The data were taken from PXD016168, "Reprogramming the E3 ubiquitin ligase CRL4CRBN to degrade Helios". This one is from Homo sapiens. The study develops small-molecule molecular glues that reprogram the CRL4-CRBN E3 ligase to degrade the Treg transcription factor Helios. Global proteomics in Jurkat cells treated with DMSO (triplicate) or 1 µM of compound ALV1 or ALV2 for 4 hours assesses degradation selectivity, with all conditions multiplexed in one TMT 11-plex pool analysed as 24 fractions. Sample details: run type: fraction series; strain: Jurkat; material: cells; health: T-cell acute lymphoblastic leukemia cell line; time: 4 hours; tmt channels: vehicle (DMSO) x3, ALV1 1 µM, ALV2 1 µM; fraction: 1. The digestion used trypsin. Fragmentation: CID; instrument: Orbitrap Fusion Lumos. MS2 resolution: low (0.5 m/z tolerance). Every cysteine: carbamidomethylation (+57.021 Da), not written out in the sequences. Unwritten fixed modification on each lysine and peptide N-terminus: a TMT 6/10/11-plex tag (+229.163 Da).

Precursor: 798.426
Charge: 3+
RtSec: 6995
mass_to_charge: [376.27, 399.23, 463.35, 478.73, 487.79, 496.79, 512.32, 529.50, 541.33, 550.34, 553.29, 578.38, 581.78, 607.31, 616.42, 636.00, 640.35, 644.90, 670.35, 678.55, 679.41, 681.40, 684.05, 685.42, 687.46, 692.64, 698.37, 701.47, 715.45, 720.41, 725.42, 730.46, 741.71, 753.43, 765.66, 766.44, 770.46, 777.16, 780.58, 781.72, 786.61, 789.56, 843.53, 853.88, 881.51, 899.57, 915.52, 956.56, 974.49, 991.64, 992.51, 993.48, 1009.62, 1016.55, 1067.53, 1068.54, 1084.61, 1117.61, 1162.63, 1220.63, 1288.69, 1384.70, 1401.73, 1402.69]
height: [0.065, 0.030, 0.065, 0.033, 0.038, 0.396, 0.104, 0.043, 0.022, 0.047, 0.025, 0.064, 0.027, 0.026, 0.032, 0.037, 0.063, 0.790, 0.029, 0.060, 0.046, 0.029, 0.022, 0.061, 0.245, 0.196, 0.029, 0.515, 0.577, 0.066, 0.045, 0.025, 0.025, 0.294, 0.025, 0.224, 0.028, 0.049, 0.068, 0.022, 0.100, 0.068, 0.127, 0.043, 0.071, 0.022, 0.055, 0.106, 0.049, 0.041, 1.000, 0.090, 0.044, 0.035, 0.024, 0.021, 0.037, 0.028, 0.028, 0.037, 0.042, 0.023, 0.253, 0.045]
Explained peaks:
376.27	y1
463.35	y2
578.38	y3
766.44	y5
992.51	y7
496.79	y7²⁺
553.29	y8²⁺
1162.63	y9
581.78	y9²⁺
853.88	y14²⁺
529.50	b3
616.42	b4
687.46	b5
915.52	b7
1016.55	b8
1117.61	b9
1288.69	b11
644.90	b11²⁺
1401.73	b12
701.47	b12²⁺
1009.62	b18²⁺
974.49	y7-H2O
512.32	b3-NH3
550.34	b9-H2O²⁺
692.64	b12-H2O²⁺
993.48	y7 13C
1402.69	b12 13C
Shortlist:
1. VSLSAPMTTNGLPESTDSK (very high)
Calculated monoisotopic mass: 2392.2561 Da
Intensity explained: 65%
Bonds covered: 13 of 18
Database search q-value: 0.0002
Protein match: Serine/threonine-protein phosphatase 4 regulatory subunit 2 (PPP4R2, Q9NY27)
Precursor neutral mass: 2392.256 Da